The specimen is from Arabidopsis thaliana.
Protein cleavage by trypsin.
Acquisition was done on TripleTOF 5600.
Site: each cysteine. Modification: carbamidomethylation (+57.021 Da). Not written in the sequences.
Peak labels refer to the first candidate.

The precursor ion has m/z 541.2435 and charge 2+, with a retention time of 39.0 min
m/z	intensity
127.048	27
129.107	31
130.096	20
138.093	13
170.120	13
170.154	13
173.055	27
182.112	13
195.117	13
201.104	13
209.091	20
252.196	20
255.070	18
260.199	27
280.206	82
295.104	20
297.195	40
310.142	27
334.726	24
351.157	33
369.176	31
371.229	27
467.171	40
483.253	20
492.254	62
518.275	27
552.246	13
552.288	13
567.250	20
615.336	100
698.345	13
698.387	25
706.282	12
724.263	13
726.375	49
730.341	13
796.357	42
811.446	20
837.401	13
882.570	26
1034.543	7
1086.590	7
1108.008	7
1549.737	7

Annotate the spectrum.
260.199 = y2 +LK | 518.275 = y4 +EE | 615.336 = y5 +P | 796.357 = y6 +T(+79.97) | 173.055 = b2 +GD | 371.229 = y3-H2O | 811.446 = y7-H3PO4 | 369.176 = b4-H3PO4 | 837.401 = b8-H3PO4 | 492.254 = precursor-H3PO4^2

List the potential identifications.
GDLT(+79.97)PEELK
P(correct): 99%
Not ruled out: nothing close

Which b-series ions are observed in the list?
b2.

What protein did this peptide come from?
Hsp70-Hsp90 organizing protein 1 (HOP1, Q9LNB6), residues 504 to 512 (shared; other genes: 9).

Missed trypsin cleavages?
It has none.

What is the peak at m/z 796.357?
At m/z 796.357 the ion is y6, which denotes the last 6 residues (TPEELK), charge 1+.